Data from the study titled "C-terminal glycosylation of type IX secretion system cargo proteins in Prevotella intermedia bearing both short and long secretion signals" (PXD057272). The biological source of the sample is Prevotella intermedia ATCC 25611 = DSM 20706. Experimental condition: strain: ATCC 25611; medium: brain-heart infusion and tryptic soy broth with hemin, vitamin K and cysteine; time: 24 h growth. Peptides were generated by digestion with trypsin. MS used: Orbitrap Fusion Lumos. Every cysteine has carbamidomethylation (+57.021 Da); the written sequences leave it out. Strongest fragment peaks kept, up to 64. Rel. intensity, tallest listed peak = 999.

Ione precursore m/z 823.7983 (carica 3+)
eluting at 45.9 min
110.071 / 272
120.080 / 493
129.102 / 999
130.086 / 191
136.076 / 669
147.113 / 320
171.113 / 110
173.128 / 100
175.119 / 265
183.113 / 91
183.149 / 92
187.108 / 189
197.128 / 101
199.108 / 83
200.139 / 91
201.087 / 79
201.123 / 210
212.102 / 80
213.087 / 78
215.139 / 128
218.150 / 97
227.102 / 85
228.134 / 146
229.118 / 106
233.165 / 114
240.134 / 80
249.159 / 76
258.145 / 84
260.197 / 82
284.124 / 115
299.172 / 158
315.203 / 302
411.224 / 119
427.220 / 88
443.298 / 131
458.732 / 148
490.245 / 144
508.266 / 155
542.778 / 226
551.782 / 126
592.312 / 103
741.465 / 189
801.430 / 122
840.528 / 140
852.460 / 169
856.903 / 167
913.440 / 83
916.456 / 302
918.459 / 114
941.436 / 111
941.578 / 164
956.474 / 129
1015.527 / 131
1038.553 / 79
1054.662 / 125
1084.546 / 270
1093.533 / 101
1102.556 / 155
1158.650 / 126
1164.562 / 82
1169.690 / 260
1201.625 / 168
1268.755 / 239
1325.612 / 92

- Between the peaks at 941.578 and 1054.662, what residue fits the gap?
  The separation is 113.084, consistent with leucine or isoleucine (L/I) at residue mass 113.084.

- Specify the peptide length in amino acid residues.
  Its length is 23 residues.

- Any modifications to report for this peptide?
  Yes, oxidation on M2.

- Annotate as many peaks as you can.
  129.102 -> y1-H2O, 147.113 -> y1, 315.203 -> y3, 916.456 -> b8, 1084.546 -> b10-H2O, 1169.690 -> y11, 1268.755 -> y12, 542.778 -> b10-H2O²⁺, 201.123 -> y2-NH3, 130.086 -> y1-NH3, 741.465 -> y7, 187.108 -> int VS, 852.460 -> b8-CH4SO, 1201.625 -> b11, 941.578 -> y9, 299.172 -> int NLA, 508.266 -> b9²⁺, 1102.556 -> b10, 458.732 -> b8²⁺, 228.134 -> int NL, 490.245 -> b4, 840.528 -> y8, 443.298 -> y4, 1015.527 -> b9, 215.139 -> int TL, 551.782 -> b10²⁺, 1054.662 -> y10, 801.430 -> b7, 171.113 -> int PT-CO, 229.118 -> int LD, 592.312 -> b11-H2O²⁺, 197.128 -> int VP, 218.150 -> y2, 200.139 -> y2-H2O, 427.220 -> int PTLD, 199.108 -> int PT, 1038.553 -> b10-CH4SO, 249.159 -> y5-NH3²⁺

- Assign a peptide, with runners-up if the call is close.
  SM(ox)RVPTLDVSVVDLTVNLAKPAK
Probability correct: 0.99
Next best: none